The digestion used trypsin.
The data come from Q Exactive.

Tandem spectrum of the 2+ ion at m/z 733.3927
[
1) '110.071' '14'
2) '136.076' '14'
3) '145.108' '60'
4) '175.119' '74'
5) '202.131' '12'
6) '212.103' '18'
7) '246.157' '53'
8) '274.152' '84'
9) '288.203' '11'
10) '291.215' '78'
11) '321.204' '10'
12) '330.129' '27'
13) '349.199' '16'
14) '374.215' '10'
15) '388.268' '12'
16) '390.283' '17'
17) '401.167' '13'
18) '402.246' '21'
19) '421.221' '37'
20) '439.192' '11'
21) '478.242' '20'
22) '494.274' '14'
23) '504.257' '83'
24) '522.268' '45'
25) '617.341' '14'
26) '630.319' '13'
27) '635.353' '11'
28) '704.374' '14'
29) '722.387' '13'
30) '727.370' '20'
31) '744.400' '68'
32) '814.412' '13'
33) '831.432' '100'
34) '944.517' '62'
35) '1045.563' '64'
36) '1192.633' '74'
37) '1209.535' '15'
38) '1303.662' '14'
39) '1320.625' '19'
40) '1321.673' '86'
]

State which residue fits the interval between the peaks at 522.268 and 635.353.
Taking the difference yields 113.085, in agreement with leucine or isoleucine (L/I), residue mass 113.084.

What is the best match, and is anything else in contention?
[iTRAQ4plex]-EFTISPNSGTIR [secure]

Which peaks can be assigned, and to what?
* 145.11 = tag ion
* 175.12 = y1+
* 212.10 = PN internal
* 246.16 = a1+
* 274.15 = b1+
* 288.20 = y2+
* 421.22 = b2+
* 494.27 = a3+
* 504.26 = b3-H2O+
* 522.27 = b3+
* 617.34 = b4-H2O+
* 630.32 = y6-NH3+
* 635.35 = b4+
* 704.37 = b5-H2O+
* 722.39 = b5+
* 727.37 = y7-NH3+
* 744.40 = y7+
* 814.41 = y8-NH3+
* 831.43 = y8+
* 944.52 = y9+
* 1045.56 = y10+
* 1192.63 = y11+

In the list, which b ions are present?
b1, b2, b3, b4 and b5.

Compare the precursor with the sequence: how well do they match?
Theoretical m/z = 733.3920, thus error = +1.0 ppm.

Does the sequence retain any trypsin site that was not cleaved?
Missed sites: 0.

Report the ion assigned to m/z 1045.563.
For m/z 1045.563, the assignment is y10+: the last 10 residues (TISPNSGTIR), charge 1+.